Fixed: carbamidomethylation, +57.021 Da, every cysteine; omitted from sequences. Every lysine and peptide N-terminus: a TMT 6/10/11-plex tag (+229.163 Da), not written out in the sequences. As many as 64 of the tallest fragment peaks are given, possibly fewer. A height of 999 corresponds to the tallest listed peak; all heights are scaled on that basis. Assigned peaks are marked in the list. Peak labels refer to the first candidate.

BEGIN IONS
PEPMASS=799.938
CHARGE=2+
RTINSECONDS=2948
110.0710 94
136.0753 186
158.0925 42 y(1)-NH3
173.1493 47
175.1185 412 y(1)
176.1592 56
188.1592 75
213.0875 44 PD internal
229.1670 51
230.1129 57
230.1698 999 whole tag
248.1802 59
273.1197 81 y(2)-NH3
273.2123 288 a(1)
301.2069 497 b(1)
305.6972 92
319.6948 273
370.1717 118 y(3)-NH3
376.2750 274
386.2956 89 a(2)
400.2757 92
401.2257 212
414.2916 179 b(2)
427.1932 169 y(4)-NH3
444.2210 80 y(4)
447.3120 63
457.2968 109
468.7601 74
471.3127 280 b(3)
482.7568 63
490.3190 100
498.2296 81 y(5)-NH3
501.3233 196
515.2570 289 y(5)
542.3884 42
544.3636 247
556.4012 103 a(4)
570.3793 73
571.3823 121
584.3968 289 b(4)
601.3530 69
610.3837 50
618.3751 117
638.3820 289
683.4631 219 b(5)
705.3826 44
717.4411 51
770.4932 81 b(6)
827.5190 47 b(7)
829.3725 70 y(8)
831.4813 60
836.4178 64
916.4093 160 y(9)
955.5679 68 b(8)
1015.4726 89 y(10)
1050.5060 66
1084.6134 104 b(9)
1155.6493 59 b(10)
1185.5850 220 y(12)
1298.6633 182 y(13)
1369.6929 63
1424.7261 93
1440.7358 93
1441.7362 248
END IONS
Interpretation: ALGLVSGQEAGPDR
Posterior probability: 0.99
Formula: C65[13C]4H116N19[15N]O23
Theoretical neutral mass: 1597.8627 Da
Matched intensity: 57%
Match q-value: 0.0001
Source protein: Lysine-specific demethylase 5C (Kdm5c, P41230)
Position in protein: 829-842
Stretches of unproven order: G11-D13

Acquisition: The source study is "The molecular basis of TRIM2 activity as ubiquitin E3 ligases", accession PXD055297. The study covers Homo sapiens and Mus musculus. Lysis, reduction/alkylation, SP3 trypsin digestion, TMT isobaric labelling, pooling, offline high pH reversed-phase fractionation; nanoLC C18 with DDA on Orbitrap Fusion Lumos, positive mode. Experimental condition: method: TMT isobaric labelling, high pH reversed-phase fractionation, nanoLC-MS/MS DDA; fraction: fraction 11. The proteins had been digested by trypsin. Fragmented using HCD.